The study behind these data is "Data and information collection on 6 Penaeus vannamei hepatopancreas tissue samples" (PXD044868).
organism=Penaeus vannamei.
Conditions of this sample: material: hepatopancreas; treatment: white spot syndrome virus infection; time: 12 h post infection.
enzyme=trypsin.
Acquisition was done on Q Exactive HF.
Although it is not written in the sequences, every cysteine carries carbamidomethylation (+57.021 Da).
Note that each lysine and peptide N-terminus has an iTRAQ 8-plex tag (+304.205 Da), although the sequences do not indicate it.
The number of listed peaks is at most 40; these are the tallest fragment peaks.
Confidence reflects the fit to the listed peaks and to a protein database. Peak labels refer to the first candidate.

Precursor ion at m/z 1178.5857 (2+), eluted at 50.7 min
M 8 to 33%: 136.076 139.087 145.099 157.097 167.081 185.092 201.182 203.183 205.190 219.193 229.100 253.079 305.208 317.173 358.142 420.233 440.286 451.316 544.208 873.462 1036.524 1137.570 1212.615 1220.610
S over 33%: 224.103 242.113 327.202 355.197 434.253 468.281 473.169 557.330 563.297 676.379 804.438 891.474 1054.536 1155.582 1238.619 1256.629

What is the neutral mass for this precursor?
The m/z less the proton mass (1.00728), all multiplied by 2, is 2355.157 Da.

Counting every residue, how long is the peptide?
The peptide has 19 residues.

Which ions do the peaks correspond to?
* 355.197 = int PSGL
* 242.113 = int PSG
* 473.169 = int PMED
* 557.330 = y6
* 804.438 = b4
* 1256.629 = b8
* 676.379 = b3
* 1238.619 = b8-H2O
* 563.297 = b2
* 224.103 = int PSG-H2O
* 468.281 = int PSGLI
* 891.474 = b5
* 1155.582 = b7
* 434.253 = b1
* 1054.536 = b6
* 544.208 = int PMEDA
* 358.142 = int PME
* 1036.524 = b6-H2O
* 1137.570 = b7-H2O
* 136.076 = imm(Y)
* 185.092 = int PS
* 167.081 = int PS-H2O
* 873.462 = b5-H2O
* 157.097 = int PS-CO
* 229.100 = int PM

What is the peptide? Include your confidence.
EEIQSYTTPMEDAPSGLIA
Certainty: 99%
Competing matches: n/a

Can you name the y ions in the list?
y6.

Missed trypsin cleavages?
Missed sites: 0.

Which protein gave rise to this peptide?
Rho GDP-dissociation inhibitor 3 (C7M84_014845, A0A3R7NUJ0), residues 157 to 175 (other genes whose proteins hold it: 1).

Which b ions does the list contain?
b1, b2, b3, b4, b5, b6, b7 and b8.